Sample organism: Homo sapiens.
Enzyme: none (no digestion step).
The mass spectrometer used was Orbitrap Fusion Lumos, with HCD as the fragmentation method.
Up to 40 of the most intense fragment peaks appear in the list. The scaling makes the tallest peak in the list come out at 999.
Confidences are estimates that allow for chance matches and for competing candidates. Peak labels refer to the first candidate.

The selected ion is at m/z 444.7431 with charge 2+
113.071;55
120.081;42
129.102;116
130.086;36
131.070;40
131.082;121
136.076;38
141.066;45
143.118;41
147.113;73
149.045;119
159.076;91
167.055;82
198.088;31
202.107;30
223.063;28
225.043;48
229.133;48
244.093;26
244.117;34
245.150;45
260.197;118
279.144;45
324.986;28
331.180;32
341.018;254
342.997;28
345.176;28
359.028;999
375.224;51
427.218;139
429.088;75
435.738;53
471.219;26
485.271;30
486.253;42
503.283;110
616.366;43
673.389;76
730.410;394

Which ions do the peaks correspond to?
129.102,y1-H2O
130.086,y1-NH3
131.082,a2
141.066,b2-H2O
147.113,y1
159.076,b2
198.088,b3-H2O
260.197,y2
375.224,y3
435.738,p-H2O(2+)
485.271,y4-H2O
486.253,y4-NH3
503.283,y4
616.366,y5
673.389,y6
730.410,y7

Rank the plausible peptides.
GTGGIQDLK (very high)